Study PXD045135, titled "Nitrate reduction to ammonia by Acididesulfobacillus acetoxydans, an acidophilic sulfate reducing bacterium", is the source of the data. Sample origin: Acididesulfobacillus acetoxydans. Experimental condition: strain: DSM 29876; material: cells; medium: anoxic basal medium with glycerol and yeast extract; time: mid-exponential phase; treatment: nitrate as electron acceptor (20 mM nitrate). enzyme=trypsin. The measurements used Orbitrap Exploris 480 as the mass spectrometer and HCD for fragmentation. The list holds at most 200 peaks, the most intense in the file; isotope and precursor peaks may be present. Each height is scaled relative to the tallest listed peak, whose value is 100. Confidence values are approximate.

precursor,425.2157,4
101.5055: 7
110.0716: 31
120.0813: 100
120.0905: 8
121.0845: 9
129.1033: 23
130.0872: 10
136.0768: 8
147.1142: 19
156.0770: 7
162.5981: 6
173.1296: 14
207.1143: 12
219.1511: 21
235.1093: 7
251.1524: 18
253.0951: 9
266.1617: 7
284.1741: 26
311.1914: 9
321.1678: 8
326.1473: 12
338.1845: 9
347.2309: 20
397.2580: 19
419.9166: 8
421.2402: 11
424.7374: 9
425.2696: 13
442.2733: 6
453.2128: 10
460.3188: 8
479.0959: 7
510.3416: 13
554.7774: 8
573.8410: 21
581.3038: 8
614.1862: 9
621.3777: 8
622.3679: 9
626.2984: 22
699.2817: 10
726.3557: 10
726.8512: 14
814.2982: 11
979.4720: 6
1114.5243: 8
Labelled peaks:
- 147.11: y1 +K
- 284.17: y2 +H
- 397.26: y3 +L
- 510.34: y4 +I
- 1114.52: y9
- 626.30: y10^2 +H
- 726.36: y12^2 +SI
- 129.10: y1-H2O
- 130.09: y1-NH3
- 266.16: y2-H2O
- 621.38: y5-NH3
- 311.19: y5-NH3^2
- 219.15: a2
- 207.11: FS-CO internal
- 235.11: FS internal
- 251.15: IH internal
- 253.10: HD internal
- 338.18: SIH internal
- 453.21: SIHD internal
- 110.07: H immonium
- 120.08: F immonium
- 121.08: F immonium iso1
- 726.85: y12^2 iso1
Candidates:
1) VFSIHDMDDQILHK	0.99
Modified residues: none; Calculated mass: 1696.8243 Da; Precursor error: +5.5 ppm; Protein: Polymerase beta nucleotidyltransferase domain-containing protein (DEACI_0636, A0A8S0XV38); Protein's organism: Acididesulfobacillus acetoxydans; Residues whose order the peaks leave open: V1-F2, S3-I4, D6-Q10